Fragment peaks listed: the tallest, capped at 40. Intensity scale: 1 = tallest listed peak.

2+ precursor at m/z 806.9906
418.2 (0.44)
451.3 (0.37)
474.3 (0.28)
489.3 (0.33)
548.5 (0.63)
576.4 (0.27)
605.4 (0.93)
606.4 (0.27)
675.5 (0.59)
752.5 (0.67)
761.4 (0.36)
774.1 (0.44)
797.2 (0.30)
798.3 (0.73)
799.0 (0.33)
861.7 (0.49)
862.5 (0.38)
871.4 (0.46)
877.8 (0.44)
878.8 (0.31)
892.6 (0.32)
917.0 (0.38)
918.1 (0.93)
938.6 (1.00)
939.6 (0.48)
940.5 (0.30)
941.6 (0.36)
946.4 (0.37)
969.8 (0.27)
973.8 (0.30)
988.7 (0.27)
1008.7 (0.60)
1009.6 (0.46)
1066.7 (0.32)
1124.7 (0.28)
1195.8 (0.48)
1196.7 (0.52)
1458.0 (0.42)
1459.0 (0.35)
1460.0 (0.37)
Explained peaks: 418.2 is b1+, 451.3 is y1+, 489.3 is b2+, 548.5 is y2+ or a3+, 576.4 is b3+, 605.4 is y3+, 606.4 is y3+ M+1, 675.5 is b4+, 752.5 is y4+, 798.3 is precursor-H2O++, 861.7 is b5+, 938.6 is y5+, 939.6 is y5+ M+1, 1008.7 is b6+, 1009.6 is b6+ M+1, 1124.7 is y7+, 1195.8 is y8+
Top candidate: [+304.2071]-IASVWFGPK[+304.2071] - 0.99
Molecular formula: C66[13C]14H123N13[15N]4O17
Theoretical neutral mass: 1611.9634 Da
Precursor mass error: +2.0 ppm
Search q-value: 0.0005
Taxon: Homo sapiens
Measured neutral mass: 1611.967 Da

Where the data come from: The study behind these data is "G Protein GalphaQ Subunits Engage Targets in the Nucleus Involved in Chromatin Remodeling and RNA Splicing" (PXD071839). The sample material stems from Homo sapiens. Sample details: strain: HEK293A; material: cells; extract: streptavidin pulldown of biotinylated proteins; multiplexed conditions: Galphaq(Q209L)-TurboID, Galphaq(wild type)-TurboID, TurboID-CaaX control. Proteins were subjected to digestion with trypsin. Mass spectrometer: Orbitrap Fusion. Fragmentation method: CID. MS2 resolution: low (0.5 m/z tolerance).